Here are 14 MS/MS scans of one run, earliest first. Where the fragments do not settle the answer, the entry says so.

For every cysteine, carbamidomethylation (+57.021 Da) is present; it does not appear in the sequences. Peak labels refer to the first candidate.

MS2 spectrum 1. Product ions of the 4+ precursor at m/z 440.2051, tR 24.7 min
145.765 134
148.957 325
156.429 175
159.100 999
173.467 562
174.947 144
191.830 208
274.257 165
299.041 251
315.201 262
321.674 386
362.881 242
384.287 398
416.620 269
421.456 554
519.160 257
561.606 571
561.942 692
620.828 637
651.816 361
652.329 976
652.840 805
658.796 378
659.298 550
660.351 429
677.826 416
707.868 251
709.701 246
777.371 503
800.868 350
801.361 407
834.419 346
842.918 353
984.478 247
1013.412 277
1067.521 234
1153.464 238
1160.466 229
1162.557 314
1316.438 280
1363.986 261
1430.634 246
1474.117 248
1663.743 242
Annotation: none
Proposed peptide: no peptide assigned

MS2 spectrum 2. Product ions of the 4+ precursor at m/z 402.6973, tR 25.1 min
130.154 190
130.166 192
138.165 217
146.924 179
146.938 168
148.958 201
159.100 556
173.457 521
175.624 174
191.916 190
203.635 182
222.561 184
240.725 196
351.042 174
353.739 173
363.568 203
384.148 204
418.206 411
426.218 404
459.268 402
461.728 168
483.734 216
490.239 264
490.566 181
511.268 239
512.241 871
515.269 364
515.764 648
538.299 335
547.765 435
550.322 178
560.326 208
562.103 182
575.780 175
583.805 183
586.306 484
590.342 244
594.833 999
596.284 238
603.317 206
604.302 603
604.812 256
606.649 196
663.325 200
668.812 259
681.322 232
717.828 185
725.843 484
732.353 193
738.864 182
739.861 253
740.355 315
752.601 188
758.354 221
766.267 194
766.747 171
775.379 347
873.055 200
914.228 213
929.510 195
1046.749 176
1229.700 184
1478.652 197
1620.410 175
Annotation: none
Proposed peptide: unknown

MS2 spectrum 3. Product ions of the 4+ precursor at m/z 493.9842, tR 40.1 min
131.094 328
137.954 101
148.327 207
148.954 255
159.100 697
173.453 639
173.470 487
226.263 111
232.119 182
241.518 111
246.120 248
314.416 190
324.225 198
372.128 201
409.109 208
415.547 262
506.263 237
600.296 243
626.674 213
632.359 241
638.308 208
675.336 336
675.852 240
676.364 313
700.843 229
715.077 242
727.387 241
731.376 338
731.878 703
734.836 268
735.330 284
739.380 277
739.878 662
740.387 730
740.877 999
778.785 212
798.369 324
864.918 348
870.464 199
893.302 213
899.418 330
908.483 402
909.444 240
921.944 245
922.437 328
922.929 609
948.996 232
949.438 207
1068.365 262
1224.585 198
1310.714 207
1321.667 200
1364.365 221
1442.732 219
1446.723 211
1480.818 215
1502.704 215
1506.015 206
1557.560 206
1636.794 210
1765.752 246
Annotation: none
Proposed peptide: unknown

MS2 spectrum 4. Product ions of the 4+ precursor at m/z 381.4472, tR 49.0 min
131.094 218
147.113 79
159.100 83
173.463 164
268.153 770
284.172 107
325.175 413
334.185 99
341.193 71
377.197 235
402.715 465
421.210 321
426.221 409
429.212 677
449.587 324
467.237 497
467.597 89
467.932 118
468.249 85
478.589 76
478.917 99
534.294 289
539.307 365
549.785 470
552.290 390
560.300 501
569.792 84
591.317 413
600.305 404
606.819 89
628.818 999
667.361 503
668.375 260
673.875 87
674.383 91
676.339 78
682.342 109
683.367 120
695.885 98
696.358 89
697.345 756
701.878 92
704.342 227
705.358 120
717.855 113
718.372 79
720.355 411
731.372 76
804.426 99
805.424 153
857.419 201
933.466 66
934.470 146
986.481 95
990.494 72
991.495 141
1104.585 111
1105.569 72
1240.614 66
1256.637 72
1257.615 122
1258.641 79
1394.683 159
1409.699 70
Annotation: none
Proposed peptide: unknown

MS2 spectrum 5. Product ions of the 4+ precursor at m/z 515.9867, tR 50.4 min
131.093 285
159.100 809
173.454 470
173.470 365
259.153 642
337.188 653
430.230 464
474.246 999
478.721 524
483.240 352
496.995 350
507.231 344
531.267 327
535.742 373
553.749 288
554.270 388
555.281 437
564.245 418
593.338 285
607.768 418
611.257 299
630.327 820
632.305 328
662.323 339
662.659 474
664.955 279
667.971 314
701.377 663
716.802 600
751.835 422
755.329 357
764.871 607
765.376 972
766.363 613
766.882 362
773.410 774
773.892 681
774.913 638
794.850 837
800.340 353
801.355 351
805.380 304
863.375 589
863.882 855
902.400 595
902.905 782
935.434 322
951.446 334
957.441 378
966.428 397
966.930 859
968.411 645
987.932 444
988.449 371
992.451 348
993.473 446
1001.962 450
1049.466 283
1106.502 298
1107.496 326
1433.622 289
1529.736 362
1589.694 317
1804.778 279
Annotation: none
Proposed peptide: no confident match

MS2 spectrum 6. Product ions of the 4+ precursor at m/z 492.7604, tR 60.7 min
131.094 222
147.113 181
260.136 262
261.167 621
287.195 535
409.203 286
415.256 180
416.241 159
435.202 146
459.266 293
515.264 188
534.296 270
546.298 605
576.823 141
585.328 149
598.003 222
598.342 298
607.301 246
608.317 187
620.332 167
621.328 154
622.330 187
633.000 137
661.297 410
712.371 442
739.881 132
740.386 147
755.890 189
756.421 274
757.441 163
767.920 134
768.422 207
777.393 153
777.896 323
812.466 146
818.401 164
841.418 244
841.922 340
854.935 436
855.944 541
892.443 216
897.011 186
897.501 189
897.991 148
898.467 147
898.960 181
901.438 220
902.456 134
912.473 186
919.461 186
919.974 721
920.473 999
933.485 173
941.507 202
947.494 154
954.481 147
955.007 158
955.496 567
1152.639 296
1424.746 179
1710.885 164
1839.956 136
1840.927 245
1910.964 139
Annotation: none
Proposed peptide: unassigned

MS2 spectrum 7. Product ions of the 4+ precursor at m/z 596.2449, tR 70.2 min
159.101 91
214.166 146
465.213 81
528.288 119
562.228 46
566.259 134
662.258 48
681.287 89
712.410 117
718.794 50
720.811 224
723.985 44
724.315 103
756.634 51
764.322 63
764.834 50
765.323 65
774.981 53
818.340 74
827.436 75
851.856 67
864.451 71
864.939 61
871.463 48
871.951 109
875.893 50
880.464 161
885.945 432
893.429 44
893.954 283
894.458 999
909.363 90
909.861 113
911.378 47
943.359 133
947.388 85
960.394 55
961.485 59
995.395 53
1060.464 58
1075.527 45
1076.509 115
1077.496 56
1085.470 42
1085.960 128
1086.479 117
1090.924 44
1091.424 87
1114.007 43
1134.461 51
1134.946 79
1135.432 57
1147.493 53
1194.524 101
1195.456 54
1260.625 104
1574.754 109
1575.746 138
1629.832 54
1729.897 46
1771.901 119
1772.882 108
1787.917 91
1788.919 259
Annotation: none
Proposed peptide: unknown

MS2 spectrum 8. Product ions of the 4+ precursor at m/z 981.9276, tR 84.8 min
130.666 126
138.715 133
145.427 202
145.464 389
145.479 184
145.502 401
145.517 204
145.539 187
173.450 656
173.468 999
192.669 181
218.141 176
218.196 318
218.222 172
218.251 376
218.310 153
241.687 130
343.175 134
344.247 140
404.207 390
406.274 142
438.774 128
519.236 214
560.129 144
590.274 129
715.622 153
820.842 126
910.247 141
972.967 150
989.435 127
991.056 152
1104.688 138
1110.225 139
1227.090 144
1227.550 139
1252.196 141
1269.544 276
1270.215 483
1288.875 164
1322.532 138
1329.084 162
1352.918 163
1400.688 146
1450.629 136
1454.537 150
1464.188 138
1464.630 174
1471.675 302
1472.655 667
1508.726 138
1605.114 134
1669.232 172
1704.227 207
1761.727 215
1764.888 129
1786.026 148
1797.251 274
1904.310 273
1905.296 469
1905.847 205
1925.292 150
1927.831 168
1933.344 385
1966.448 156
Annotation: none
Proposed peptide: unknown

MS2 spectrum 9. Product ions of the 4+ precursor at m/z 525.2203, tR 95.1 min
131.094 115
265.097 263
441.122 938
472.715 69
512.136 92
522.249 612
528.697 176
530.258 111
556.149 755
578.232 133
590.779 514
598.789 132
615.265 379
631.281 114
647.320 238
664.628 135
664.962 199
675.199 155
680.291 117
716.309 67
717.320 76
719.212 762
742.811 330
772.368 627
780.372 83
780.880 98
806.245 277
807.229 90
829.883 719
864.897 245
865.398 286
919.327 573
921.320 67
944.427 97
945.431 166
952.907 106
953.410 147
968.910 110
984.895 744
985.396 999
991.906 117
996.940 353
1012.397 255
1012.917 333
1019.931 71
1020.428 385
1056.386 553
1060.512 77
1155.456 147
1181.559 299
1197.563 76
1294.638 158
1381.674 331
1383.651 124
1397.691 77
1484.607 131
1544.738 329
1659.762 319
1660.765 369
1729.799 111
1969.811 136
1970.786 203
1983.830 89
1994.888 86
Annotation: none
Proposed peptide: no reliable match

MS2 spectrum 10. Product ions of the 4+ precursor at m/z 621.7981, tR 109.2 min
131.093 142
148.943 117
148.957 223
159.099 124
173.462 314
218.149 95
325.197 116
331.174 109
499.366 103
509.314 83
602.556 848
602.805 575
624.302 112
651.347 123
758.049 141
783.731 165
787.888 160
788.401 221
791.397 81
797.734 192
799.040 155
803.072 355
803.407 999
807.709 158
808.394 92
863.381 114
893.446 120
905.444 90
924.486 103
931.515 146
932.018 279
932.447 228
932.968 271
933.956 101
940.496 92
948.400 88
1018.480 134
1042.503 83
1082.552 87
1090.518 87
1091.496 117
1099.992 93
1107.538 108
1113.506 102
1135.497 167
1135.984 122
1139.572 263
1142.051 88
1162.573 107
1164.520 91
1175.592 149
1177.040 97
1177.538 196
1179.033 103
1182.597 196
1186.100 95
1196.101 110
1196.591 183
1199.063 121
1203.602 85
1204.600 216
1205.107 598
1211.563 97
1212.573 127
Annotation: none
Proposed peptide: none found

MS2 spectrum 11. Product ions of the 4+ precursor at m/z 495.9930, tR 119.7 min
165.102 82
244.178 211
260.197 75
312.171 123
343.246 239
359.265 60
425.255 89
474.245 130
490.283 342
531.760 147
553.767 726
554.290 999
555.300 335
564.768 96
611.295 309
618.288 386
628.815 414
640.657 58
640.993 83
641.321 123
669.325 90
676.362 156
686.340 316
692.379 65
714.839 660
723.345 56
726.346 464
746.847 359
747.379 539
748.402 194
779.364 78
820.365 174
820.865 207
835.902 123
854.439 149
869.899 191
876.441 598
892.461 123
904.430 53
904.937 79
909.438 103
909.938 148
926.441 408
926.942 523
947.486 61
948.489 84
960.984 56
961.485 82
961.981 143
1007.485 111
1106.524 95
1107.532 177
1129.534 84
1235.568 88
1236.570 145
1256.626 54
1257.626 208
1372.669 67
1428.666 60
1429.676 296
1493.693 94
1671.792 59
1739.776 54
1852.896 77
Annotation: none
Proposed peptide: unknown

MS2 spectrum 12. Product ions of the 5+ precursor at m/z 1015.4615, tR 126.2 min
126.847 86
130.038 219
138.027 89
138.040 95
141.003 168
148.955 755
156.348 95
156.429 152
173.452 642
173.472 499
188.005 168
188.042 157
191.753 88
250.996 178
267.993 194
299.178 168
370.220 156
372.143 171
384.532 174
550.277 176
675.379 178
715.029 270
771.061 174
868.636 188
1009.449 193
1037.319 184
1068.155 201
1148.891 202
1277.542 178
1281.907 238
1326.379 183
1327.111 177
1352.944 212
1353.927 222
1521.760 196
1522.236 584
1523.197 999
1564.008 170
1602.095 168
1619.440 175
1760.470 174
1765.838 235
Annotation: none
Proposed peptide: no confident match

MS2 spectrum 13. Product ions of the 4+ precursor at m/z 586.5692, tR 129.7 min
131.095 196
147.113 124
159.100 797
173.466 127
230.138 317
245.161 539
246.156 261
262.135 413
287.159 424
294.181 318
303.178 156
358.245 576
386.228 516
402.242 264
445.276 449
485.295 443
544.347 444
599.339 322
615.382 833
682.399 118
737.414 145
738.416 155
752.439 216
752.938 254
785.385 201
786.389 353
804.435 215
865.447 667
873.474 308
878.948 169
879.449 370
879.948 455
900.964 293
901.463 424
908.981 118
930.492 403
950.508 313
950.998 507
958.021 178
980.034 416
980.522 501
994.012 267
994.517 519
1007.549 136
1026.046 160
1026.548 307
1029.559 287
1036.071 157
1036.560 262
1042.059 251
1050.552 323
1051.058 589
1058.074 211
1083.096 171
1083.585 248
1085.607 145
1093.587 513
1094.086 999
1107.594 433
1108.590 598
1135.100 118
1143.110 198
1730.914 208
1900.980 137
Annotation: none
Proposed peptide: no peptide assigned

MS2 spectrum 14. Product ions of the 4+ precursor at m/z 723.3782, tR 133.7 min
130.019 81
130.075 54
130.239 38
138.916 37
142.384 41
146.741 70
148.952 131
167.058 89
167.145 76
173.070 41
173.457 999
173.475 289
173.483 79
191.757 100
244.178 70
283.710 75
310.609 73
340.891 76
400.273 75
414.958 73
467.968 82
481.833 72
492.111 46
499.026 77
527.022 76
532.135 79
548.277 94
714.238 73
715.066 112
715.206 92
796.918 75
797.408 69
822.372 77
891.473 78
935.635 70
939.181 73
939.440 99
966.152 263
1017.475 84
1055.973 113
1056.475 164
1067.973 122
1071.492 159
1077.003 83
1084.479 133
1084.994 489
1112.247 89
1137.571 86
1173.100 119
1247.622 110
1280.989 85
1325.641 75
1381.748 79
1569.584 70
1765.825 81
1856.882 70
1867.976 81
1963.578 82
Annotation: 244.178 z2 +LK, 400.273 z3 +R, 1017.475 z8, 548.277 c4, 891.473 c7 +VPF
Proposed peptide: MWGRVPFAPGPSPPPLLGNMDQERLK
Certainty: possible
Also possible: none close

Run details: The biological material was derived from Mus musculus. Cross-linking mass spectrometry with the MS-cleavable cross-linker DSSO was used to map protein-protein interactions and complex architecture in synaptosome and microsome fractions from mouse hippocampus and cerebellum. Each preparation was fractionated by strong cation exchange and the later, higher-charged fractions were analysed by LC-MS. Sample conditions: run type: fraction series; strain: C57BL/6; material: hippocampus; extract: synaptosome fraction; treatment: DSSO cross-linking; fraction: SCX fraction 18. Proteolysis: trypsin. Setup: LTQ Orbitrap Elite, ETD.